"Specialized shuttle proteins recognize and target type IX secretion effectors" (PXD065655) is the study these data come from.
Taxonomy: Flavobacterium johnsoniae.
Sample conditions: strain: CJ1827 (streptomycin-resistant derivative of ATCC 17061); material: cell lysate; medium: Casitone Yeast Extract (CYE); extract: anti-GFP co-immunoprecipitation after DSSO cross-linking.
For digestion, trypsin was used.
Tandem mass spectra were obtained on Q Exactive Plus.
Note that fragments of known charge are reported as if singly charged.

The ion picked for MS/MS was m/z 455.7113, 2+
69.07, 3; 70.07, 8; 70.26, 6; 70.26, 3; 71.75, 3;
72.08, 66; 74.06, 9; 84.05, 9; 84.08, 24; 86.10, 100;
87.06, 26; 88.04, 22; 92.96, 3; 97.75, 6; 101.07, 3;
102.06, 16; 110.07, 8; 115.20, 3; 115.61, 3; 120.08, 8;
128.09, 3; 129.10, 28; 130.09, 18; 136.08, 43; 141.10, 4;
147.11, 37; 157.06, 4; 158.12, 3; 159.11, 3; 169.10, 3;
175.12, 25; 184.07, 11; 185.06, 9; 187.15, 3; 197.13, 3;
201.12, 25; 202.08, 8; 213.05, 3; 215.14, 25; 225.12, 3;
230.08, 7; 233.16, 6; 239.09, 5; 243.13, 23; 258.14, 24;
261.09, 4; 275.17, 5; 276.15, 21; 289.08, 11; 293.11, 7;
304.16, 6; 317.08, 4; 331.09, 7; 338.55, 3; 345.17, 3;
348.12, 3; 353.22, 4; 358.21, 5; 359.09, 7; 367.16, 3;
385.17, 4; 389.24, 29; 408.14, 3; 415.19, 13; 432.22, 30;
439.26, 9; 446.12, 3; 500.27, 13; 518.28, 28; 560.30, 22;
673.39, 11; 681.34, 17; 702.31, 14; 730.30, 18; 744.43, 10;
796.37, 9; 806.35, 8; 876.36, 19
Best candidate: NDYELEK
Posterior probability: 0.99
Alternative assignments: none found
Molecular formula: C39H59N9O16 | Calculated monoisotopic mass: 909.4080 Da | Precursor mass error: +0.1 ppm | Cleavages seen: 6 of 6 | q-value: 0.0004 | Protein's organism: Flavobacterium johnsoniae | Precursor neutral mass: 909.408 Da
Assignments:
147.11	y_1
276.15	y_2
389.24	y_3
518.28	y_4
681.34	y_5
796.37	y_6
230.08	b_2
129.10	y_1-H2O
130.09	y_1-NH3
258.14	y_2-H2O
500.27	y_4-H2O
213.05	b_2-NH3
87.06	a_1
202.08	a_2
84.05	imm E-H2O
84.08	imm K-NH3
86.10	imm L/I
88.04	imm D
102.06	imm E
136.08	imm Y